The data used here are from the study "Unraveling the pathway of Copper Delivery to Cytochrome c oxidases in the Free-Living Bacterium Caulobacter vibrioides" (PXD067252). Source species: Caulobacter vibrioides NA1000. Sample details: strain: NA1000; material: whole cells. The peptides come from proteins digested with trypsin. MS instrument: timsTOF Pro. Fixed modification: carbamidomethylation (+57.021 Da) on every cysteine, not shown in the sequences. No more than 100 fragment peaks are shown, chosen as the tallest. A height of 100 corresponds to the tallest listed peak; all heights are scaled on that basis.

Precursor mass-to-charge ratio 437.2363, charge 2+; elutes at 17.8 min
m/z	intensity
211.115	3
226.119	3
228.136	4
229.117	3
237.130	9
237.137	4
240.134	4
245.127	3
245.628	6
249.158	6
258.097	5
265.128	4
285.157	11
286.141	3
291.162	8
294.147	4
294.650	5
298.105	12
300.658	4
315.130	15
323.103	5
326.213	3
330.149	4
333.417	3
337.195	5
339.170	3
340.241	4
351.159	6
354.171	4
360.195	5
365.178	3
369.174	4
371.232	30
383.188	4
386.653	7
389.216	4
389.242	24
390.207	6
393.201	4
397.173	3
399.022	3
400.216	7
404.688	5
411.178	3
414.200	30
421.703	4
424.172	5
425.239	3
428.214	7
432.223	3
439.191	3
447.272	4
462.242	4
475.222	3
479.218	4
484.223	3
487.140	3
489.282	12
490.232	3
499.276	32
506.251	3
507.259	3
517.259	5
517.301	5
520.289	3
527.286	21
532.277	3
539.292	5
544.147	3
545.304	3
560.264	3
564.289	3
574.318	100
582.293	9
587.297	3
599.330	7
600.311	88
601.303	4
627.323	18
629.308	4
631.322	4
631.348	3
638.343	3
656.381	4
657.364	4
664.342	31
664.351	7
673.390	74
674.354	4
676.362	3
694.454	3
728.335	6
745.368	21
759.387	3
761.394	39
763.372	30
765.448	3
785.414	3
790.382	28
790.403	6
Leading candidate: AEVGQELK
Probability correct: 95%
Chemical formula: C37H64N10O14
Theoretical neutral mass: 872.4603 Da
Precursor mass error: -2.6 ppm
Share of listed intensity explained: 33%
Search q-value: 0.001
Protein: Cbb3-type cytochrome c oxidase subunit (ccoP, A0A0H3C806)
Residues whose order the peaks leave open: A1-E2, E6-K8
Annotated peaks: y5 (574.32), y6 (673.39), int. EVGQ (414.20), y3-H2O (371.23), y3 (389.24), int. GQE (315.13), int. VGQ (285.16), int. GQEL (428.21), y4 (517.30), y6²⁺ (337.20), y7-NH3²⁺ (393.20), y7-NH3 (785.41), b4-H2O (339.17), int. EVG (286.14)